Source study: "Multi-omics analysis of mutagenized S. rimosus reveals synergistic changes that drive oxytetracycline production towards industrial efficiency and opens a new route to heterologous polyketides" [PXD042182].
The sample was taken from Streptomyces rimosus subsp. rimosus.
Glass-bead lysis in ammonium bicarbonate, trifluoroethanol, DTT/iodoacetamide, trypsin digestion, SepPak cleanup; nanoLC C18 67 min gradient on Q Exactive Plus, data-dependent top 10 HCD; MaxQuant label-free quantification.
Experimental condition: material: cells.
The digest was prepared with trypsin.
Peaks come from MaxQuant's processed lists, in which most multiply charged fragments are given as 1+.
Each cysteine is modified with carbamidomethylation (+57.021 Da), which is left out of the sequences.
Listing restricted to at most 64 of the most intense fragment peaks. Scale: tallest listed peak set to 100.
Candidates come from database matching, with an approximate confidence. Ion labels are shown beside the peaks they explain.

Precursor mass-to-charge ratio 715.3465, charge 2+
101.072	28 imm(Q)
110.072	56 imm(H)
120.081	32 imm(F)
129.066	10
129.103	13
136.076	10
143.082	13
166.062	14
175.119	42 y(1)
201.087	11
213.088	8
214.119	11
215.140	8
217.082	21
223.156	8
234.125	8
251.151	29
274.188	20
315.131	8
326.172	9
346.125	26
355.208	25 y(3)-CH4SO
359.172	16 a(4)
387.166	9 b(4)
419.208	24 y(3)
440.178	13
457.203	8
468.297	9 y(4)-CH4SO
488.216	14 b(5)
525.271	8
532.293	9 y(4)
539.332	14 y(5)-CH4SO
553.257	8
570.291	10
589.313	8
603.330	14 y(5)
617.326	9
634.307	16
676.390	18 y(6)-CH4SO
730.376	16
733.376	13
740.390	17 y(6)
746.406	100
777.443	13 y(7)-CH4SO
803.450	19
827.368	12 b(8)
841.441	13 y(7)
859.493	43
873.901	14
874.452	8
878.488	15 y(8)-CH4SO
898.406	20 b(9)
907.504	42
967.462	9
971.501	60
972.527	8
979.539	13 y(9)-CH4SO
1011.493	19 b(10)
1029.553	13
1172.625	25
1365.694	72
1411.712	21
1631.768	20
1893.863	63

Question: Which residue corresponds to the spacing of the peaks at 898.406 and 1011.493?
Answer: A residue mass of 113.084, that of leucine or isoleucine (L/I), matches the observed gap of 113.087.

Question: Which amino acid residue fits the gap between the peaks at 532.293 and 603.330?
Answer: A difference of 71.037 is observed; it matches alanine (A), residue mass 71.037.

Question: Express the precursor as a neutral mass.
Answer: 1428.678 Da. Working: subtract the proton mass 1.00728 from the m/z, then multiply by 2.

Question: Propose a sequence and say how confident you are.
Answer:
1) [Gln->pyro-Glu]-QAGFTTTHALPM[Oxidation]R (confidence 99%)

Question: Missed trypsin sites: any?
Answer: None present.